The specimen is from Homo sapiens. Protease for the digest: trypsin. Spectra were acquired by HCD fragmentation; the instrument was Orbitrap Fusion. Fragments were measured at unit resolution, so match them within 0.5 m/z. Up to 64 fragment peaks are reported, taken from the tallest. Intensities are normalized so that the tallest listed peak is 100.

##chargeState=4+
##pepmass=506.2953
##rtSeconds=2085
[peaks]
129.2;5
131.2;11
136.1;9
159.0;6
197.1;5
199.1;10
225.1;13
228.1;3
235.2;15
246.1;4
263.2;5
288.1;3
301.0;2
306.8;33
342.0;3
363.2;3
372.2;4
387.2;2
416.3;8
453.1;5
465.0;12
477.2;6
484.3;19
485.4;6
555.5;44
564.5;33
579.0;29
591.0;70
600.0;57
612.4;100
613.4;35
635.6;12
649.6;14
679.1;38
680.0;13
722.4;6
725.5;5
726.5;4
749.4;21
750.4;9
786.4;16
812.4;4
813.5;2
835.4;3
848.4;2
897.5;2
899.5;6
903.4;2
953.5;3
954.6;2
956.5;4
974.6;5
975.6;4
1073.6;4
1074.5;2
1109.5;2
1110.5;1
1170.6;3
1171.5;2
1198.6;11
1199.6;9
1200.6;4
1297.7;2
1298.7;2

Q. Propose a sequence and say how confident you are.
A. SHFTRPAGVSSAVIPVLRK
How sure: 99%
Other candidates: -

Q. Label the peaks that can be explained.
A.
y_1-H2O	129.2
a_2	197.1
b_2	225.1
y_5++	306.8
y_6++	363.2
b_3	372.2
y_3	416.3
b_9++	477.2
b_11-H2O++	555.5
b_11++	564.5
b_12-H2O++	591.0
b_12++	600.0
y_5	612.4
b_13++	649.6
y_6	725.5
y_17++	899.5
b_9	953.5
b_9 M+1	954.6
b_12	1198.6
b_12 M+1	1199.6
b_13	1297.7
b_13 M+1	1298.7

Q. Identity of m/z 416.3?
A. mz=416.3; ion=y_3; description=the last 3 residues (LRK), charge 1+

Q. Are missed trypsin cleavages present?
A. Missed sites: 1, after R18.

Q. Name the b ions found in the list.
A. b2, b3, b9, b11, b12 and b13.

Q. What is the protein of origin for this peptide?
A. Nucleolar pre-ribosomal-associated protein 1 (URB1, O60287), residues 1282 to 1300.